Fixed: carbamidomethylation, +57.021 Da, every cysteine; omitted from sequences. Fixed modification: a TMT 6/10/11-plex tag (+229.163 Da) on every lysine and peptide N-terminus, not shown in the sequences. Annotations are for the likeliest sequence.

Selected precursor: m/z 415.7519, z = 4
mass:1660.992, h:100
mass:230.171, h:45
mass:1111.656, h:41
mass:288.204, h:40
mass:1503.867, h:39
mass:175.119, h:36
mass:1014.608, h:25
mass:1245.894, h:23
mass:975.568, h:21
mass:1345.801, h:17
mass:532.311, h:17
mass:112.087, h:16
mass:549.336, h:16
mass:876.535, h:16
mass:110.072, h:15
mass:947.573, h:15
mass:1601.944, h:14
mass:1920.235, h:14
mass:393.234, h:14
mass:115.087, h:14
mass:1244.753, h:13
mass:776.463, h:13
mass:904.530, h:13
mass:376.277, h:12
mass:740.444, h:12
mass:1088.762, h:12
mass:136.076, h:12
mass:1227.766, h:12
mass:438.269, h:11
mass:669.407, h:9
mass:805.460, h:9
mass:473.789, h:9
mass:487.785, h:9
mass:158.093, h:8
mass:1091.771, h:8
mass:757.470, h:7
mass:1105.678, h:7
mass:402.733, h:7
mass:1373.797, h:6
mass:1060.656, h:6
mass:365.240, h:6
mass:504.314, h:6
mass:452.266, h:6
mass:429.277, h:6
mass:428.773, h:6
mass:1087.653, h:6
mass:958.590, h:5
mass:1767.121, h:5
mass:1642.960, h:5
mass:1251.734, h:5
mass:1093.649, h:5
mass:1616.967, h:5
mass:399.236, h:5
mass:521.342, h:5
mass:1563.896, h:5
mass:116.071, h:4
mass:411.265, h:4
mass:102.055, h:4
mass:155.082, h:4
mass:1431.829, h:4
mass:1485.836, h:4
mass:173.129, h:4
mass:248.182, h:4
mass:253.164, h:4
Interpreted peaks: 102.055 (immonium E) | 112.087 (immonium R-NH3) | 136.076 (immonium Y) | 158.093 (y1-NH3+) | 175.119 (y1+) | 230.171 (tag ion) | 253.164 (y6+++) | 288.204 (y2+) | 365.240 (a1+) | 393.234 (b1+) | 399.236 (y3-H2O+) | 402.733 (b5++) | 428.773 (y7++) | 429.277 (y7++ iso1) | 452.266 (b6++) | 487.785 (b7++) | 521.342 (a2+) | 532.311 (b2-NH3+) | 549.336 (b2+) | 669.407 (y5-NH3+) | 740.444 (y6-NH3+) | 757.470 (y6+) | 1014.608 (y9+) | 1087.653 (b8+) | 1093.649 (y10-H2O+) | 1111.656 (y10+)
Call: YRPGTVALREIR - 0.99
Molecular formula: C71[13C]4H127N22[15N]O19; Precursor error: +0.1 ppm; Matched intensity: 43%; Backbone bonds with an ion: 9 of 11; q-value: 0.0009; Neutral mass: 1658.978 Da

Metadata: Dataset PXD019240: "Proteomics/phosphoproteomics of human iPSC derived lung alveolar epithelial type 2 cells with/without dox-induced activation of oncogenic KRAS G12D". The sample was obtained from Homo sapiens. The sample: strain: iPSC line with NKX2-1 GFP and SFTPC tdTomato reporters; material: iPSC-derived alveolar epithelial type 2 cells; genotype: doxycycline-inducible KRAS G12D in AAVS1; extract: whole proteome; tmt mix: doxycycline vs vehicle. Protease for the digest: trypsin. The mass spectrometer was Q Exactive HF-X. Fragment peaks have been charge-reduced to 1+ wherever their charge could be determined.